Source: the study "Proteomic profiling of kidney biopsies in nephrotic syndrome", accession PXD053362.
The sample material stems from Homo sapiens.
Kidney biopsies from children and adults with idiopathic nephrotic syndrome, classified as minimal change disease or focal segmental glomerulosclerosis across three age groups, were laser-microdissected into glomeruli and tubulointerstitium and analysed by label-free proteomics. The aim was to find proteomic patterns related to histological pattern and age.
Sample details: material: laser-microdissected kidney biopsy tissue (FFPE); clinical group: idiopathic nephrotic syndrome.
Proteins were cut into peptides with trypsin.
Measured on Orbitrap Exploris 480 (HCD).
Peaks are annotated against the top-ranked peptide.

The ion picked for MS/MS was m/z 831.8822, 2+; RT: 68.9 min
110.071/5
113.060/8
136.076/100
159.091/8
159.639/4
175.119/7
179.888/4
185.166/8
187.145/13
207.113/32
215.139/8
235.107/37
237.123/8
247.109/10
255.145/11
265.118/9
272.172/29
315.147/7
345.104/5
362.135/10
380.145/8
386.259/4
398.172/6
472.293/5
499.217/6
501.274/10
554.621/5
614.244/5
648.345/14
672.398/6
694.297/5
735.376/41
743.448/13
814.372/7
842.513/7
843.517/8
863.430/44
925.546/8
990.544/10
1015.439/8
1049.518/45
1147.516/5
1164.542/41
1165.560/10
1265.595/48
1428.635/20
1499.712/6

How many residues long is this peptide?
A total of 13 residues.

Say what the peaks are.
{"y1+ +R": 175.119, "y2+ +P": 272.172, "y4+ +TQ": 501.274, "y5+ +F": 648.345, "y6+ +S": 735.376, "y7+ +Q": 863.430, "y8+ +W": 1049.518, "y9+ +D": 1164.542, "y10+ +T": 1265.595, "y11+ +Y": 1428.635, "y12+ +A": 1499.712, "b2+ +YA": 235.107, "b3+ +Y": 398.172, "b4+ +T": 499.217, "b5+ +D": 614.244, "y2-NH3+": 255.145, "y9-NH3+": 1147.516, "a2+": 207.113, "YT-CO internal": 237.123, "YT-H2O internal": 247.109, "YT internal": 265.118, "WQ internal": 315.147, "YTD-H2O internal": 362.135, "YTD internal": 380.145, "imm. Y": 136.076, "imm. W": 159.091}

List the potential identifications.
YAYTDWQSFTQPR
Conf.: confident

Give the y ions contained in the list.
y1, y2, y4, y5, y6, y7, y8, y9, y10, y11 and y12.

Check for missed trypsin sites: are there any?
There are none.

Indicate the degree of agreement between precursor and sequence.
Compared with the calculated m/z (831.8810), the error amounts to +1.5 ppm.